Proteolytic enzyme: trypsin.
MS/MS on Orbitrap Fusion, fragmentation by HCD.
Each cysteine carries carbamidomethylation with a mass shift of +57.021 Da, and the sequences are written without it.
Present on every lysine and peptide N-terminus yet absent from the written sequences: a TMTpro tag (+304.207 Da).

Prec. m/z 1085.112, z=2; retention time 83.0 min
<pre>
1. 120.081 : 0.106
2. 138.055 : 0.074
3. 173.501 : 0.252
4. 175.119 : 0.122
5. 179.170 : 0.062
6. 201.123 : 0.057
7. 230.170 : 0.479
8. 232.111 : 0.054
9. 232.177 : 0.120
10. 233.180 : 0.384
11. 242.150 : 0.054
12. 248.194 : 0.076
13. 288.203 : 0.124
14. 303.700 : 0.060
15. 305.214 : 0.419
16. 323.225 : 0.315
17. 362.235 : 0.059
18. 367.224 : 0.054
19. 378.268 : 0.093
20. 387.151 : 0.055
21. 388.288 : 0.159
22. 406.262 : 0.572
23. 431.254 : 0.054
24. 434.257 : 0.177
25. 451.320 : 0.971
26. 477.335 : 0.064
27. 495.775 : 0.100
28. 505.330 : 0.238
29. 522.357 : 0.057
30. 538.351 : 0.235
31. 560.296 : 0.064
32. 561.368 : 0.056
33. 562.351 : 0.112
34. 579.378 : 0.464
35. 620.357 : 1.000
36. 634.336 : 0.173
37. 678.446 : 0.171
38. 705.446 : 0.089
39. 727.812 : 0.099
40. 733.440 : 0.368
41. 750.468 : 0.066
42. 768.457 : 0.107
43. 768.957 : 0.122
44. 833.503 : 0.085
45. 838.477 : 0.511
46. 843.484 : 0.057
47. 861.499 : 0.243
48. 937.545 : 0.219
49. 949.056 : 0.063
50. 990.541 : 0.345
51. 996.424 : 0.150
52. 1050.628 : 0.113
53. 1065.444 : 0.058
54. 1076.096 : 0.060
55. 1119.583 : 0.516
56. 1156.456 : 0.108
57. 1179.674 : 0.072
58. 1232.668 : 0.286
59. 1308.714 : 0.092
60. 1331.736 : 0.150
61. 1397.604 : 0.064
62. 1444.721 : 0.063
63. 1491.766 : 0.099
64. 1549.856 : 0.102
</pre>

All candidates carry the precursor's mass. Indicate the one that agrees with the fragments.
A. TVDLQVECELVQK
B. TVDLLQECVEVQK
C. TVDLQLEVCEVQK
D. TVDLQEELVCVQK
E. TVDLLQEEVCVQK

Option D, TVDLQEELVCVQK. The number of matched b and y ions is 11 for A, 9 for B, 11 for C, 19 for D and 13 for E.

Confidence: probable, 90%
Labelled peaks: 242.150 [int LQ], 305.214 [tag ion], 378.268 [a1], 387.151 [int QEE], 406.262 [b1], 451.320 [y1], 477.335 [a2], 505.330 [b2], 561.368 [y2-H2O], 562.351 [y2-NH3], 579.378 [y2], 620.357 [b3], 678.446 [y3], 705.446 [a4], 733.440 [b4], 833.503 [a5], 838.477 [y4], 843.484 [b5-H2O], 861.499 [b5], 937.545 [y5], 990.541 [b6], 1050.628 [y6], 1076.096 [parent-H2O++], 1119.583 [b7], 1179.674 [y7], 1232.668 [b8], 1308.714 [y8], 1331.736 [b9], 1491.766 [b10], 1549.856 [y10]